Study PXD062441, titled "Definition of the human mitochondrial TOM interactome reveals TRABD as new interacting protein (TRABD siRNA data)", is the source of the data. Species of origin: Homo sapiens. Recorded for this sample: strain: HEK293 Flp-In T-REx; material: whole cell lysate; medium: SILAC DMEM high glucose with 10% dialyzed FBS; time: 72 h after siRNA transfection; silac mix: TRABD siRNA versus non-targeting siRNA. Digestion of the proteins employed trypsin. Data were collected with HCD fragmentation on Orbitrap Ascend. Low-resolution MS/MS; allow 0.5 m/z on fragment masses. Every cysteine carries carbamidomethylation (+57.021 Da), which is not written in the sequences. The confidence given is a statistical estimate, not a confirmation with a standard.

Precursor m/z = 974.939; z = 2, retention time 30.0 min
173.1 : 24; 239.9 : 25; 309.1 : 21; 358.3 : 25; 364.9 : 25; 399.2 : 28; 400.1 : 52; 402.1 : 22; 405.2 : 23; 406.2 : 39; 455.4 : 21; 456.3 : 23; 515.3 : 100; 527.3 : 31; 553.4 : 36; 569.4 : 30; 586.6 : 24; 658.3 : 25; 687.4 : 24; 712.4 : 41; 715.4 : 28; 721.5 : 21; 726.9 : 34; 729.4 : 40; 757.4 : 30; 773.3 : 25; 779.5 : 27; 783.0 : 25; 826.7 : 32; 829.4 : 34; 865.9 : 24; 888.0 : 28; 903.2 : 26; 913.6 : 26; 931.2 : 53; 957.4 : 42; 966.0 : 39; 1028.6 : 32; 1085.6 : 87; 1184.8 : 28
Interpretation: QCQCTSVGAQNTVICSK[Label:13C(6)15N(2)]
Posterior probability: 0.99
Not ruled out: none in contention
Chemical formula: C69[13C]6H129N23[15N]2O29S3; Intensity explained: 37%; Bonds covered: 8 of 16; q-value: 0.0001; Taxon: Homo sapiens; Precursor neutral mass: 1947.863 Da; Order not shown by the fragments: Q1-S6, T12-V13, C15-K17
Assigned peaks:
173.1 : 24 unassigned; 239.9 : 25 unassigned; 309.1 : 21 unassigned; 358.3 : 25 unassigned; 364.9 : 25 unassigned; 399.2 : 28 b(3)-H2O; 400.1 : 52 b(3)-NH3; 402.1 : 22 y(3); 405.2 : 23 unassigned; 406.2 : 39 unassigned; 455.4 : 21 unassigned; 456.3 : 23 unassigned; 515.3 : 100 y(4); 527.3 : 31 unassigned; 553.4 : 36 unassigned; 569.4 : 30 unassigned; 586.6 : 24 unassigned; 658.3 : 25 unassigned; 687.4 : 24 unassigned; 712.4 : 41 unassigned; 715.4 : 28 y(6); 721.5 : 21 unassigned; 726.9 : 34 unassigned; 729.4 : 40 unassigned; 757.4 : 30 unassigned; 773.3 : 25 unassigned; 779.5 : 27 unassigned; 783.0 : 25 unassigned; 826.7 : 32 unassigned; 829.4 : 34 y(7); 865.9 : 24 unassigned; 888.0 : 28 unassigned; 903.2 : 26 unassigned; 913.6 : 26 unassigned; 931.2 : 53 unassigned; 957.4 : 42 y(8); 966.0 : 39 prec-H2O++; 1028.6 : 32 y(9); 1085.6 : 87 y(10); 1184.8 : 28 y(11)